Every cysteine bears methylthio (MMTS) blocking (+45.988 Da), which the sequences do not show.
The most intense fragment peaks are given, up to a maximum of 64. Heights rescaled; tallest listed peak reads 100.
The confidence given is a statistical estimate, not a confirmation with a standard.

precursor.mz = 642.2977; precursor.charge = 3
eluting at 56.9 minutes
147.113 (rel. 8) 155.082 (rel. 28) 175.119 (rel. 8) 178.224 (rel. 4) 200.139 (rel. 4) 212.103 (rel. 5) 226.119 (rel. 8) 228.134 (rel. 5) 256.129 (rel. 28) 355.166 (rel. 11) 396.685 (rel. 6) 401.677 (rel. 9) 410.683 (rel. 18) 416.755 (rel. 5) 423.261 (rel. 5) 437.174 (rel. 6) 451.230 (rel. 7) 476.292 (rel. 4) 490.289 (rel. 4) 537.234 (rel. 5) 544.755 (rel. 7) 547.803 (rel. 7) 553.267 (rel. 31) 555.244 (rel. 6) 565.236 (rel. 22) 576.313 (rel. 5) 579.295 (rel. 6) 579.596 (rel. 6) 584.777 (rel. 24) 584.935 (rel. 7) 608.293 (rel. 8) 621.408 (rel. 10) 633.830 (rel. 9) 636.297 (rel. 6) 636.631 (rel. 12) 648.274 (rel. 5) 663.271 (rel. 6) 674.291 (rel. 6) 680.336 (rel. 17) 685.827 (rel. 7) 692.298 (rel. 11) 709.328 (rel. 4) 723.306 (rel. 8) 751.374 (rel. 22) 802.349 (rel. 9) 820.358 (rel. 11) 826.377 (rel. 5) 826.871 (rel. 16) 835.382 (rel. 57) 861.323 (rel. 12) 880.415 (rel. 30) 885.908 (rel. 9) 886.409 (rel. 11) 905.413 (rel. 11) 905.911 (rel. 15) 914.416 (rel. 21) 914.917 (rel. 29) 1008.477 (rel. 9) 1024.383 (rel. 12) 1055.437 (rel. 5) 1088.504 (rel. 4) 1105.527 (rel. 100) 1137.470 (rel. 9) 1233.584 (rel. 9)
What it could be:
1. PGTPSDHQPQEATQFER, probability 99%
Calculated mass: 1923.8711 Da; Mass error: +0.1 ppm; Cleavages seen: 12 of 16; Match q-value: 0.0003; Protein's organism: Mus musculus; Stretches of unproven order: P4-D6, T13-Q14, F15-E16
Peak annotations: 1105.527 y9, 835.382 y14(2+), 553.267 y9(2+), 880.415 y7, 914.917 y16(2+) isotope, 256.129 b3, 155.082 b2, 565.236 PSDHQ internal, 751.374 y6, 914.416 y16(2+), 410.683 b8(2+), 680.336 y5, 826.871 y14-NH3(2+), 905.911 y16-NH3(2+), 636.631 precursor-H2O(3+) isotope, 905.413 y16-H2O(2+), 886.409 y15(2+) isotope, 820.358 b8, 692.298 b7, 1008.477 y8, 802.349 b8-H2O, 885.908 y15(2+), 1233.584 y10, 401.677 b8-H2O(2+), 226.119 y3(2+), 608.293 y10-H2O(2+), 175.119 y1, 685.827 y11(2+), 451.230 y3, 544.755 y9-NH3(2+), 636.297 precursor-H2O(3+), 674.291 b7-H2O, 555.244 b6, 228.134 a3, 537.234 b6-H2O, 826.377 y14-H2O(2+), 1088.504 y9-NH3

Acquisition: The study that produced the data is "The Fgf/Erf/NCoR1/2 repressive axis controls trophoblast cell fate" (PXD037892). Sample from Mus musculus. The study asks how Fgf/Erk signalling inhibition in mouse trophoblast stem cells turns the repressor Erf into a partner of the NCoR1/2 co-repressor complex to drive differentiation. Flag-tagged Erf or Tbl1x was pulled down from nuclear extracts of PD0325901-treated cells and interactors were identified by mass spectrometry. These two runs are Tbl1x-3xFlag pull-downs after PD treatment. Sample details: strain: TSGFP trophoblast stem cell line; material: trophoblast stem cells; genotype: Tbl1x-3xFlag overexpression; treatment: PD0325901; dose: 3 µM; extract: anti-FLAG co-immunoprecipitation of nuclear extract, on-bead digest; method: Orbitrap Fusion Lumos. The protease used was trypsin. Ion dissociation was performed by HCD.